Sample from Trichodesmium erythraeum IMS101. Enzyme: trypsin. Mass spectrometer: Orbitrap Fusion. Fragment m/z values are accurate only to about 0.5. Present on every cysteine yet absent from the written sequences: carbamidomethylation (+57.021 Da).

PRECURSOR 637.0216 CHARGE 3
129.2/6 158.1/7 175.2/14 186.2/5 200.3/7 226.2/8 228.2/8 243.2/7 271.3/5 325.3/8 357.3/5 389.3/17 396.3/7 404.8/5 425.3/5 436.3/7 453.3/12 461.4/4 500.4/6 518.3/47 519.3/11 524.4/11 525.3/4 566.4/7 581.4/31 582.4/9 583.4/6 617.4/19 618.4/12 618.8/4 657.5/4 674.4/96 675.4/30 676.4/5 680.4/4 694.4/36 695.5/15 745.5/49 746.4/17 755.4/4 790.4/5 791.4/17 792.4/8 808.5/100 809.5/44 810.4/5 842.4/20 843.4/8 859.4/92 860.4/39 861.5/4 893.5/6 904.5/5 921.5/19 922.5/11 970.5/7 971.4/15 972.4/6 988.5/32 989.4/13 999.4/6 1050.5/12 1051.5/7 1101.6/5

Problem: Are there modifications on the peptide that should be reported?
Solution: No modification to report.

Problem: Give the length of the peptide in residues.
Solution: 18 residues long.

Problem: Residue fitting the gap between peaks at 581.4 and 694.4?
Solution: The spacing comes out at 113.0. That corresponds to leucine or isoleucine (L/I), residue mass 113.1.

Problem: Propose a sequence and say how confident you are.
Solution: KPNLAGLNLENAGVETLR
ID confidence: 0.99
Not ruled out: none found

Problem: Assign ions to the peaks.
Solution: 158.1 -> y_1-NH3, 175.2 -> y_1, 226.2 -> b_2, 389.3 -> y_3, 404.8 -> b_8²⁺, 425.3 -> a_4, 436.3 -> b_4-NH3, 453.3 -> b_4, 461.4 -> b_9²⁺, 500.4 -> y_4-H2O, 518.3 -> y_4, 519.3 -> y_4+i, 524.4 -> b_5, 525.3 -> b_5+i, 581.4 -> b_6, 582.4 -> b_6+i, 617.4 -> y_5, 657.5 -> y_6-NH3, 674.4 -> y_6, 675.4 -> y_6+i, 694.4 -> b_7, 695.5 -> b_7+i, 745.5 -> y_7, 746.4 -> y_7+i, 790.4 -> b_8-H2O, 791.4 -> b_8-NH3, 792.4 -> b_8-NH3+i, 808.5 -> b_8, 809.5 -> b_8+i, 842.4 -> y_16²⁺ or y_8-NH3, 859.4 -> y_8, 860.4 -> y_8+i, 904.5 -> b_9-NH3, 921.5 -> b_9, 922.5 -> b_9+i, 988.5 -> y_9, 989.4 -> y_9+i, 1050.5 -> b_10, 1051.5 -> b_10+i, 1101.6 -> y_10

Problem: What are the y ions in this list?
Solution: y1, y3, y4, y5, y6, y7, y8, y9 and y10.

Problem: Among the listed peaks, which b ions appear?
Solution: b2, b4, b5, b6, b7, b8, b9 and b10.